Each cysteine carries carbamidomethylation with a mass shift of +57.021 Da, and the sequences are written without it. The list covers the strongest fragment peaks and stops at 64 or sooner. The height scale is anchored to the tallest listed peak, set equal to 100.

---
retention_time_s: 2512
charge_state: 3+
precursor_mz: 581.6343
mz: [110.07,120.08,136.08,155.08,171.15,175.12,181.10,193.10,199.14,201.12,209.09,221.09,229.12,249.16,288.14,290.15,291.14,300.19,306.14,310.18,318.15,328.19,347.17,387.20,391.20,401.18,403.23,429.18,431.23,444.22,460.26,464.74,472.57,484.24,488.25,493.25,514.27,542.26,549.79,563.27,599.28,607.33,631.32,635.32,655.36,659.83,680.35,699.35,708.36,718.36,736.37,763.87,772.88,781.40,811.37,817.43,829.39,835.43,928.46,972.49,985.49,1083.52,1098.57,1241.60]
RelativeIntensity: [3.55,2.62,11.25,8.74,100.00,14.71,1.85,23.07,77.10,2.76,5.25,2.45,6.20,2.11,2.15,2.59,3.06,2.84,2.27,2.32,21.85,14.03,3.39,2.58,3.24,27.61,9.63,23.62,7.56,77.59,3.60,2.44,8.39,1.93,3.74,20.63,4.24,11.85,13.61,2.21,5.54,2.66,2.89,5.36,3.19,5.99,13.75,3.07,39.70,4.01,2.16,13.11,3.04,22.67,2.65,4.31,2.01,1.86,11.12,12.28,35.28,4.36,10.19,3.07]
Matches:
  VVEPGYLGFTVHPGDR 0.99
Chemical formula: C80H119N21O23
Calculated monoisotopic mass: 1741.8788 Da
Matched intensity: 81%
Cleavages seen: 14 of 15
From protein: Nuclear pore membrane glycoprotein 210 (NUP210, Q8TEM1)
Position in protein: 342-357
Peak assignments: imm. H 110.07 | imm. F 120.08 | imm. Y 136.08 | PG internal 155.08 | a2 171.15 | y1 175.12 | GY-CO internal 193.10 | b2 199.14 | TV internal 201.12 | GY internal 221.09 | VE internal 229.12 | GFT-H2O internal 288.14 | y2 290.15 | y5++ 291.14 | a3 300.19 | GFT internal 306.14 | b3-H2O 310.18 | PGY internal 318.15 | b3 328.19 | y3 347.17 | y7++ 391.20 | PGYL internal 431.23 | y4 444.22 | y8++ 464.74 | y13+++ 472.57 | y9-H2O++ 484.24 | PGYLG internal 488.25 | y9++ 493.25 | y10++ 549.79 | y5-H2O 563.27 | y11++ 631.32 | PGYLGF internal 635.32 | y12++ 659.83 | y6 680.35 | y13-H2O++ 699.35 | y13++ 708.36 | y14-H2O++ 763.87 | y14++ 772.88 | y7 781.40 | y8 928.46 | y9 985.49 | y10 1098.57

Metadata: The origin of the sample is Homo sapiens. The experiment used HCD for fragmentation.